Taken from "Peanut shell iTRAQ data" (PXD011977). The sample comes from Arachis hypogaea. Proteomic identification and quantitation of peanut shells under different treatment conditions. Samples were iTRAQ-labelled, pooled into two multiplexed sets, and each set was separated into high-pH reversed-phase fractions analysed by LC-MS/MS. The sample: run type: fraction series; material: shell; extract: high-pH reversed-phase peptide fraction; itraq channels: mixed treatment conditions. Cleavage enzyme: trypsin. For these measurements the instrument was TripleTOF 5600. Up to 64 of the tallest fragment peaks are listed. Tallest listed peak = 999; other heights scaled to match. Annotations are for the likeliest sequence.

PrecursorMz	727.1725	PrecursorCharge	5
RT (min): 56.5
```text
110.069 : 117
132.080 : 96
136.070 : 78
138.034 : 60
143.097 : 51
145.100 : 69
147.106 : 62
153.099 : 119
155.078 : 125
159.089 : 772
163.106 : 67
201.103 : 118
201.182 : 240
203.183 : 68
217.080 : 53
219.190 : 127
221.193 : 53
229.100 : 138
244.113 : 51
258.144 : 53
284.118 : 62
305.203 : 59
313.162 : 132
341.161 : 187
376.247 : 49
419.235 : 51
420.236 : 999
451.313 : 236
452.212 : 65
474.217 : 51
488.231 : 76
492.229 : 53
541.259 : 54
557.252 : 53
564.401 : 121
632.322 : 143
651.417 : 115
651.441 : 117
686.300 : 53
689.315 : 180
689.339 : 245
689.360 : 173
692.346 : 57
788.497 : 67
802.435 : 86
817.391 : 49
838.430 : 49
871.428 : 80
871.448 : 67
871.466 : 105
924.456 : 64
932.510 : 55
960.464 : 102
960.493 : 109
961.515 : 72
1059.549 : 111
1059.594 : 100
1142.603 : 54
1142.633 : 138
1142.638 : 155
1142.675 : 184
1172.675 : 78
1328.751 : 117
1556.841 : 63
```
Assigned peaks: 451.313 -> y1 | 564.401 -> y2 | 651.441 -> y3 | 788.497 -> y4 | 1142.638 -> y8 | 1328.751 -> y9 | 1556.841 -> y11 | 420.236 -> b1 | 632.322 -> b3 | 689.339 -> b4 | 802.435 -> b5 | 960.493 -> b7 | 1059.549 -> b8 | 871.448 -> b6-H2O | 217.080 -> internal SE | 229.100 -> internal PM | 258.144 -> internal GIS | 341.161 -> internal PGW | 488.231 -> internal PGWF | 541.259 -> internal PN[Deamidated]GISA | 110.069 -> imm. H | 159.089 -> imm. W
Best hit: [iTRAQ8plex]-DPN[Deamidated]GISAVIPGWFSEISPMWPGEAHSLK[iTRAQ8plex]
Probability: 90%
Formula: C153[13C]14H251N39[15N]2O47S; Theoretical neutral mass: 3630.8642 Da; Protein match: spermidine synthase (Ahy_A05g025310, A0A445D8G8); Taxon: Arachis hypogaea; Order taken from the database: P2-N3, S6-A7, I9-S17, P18-M19, P21-A24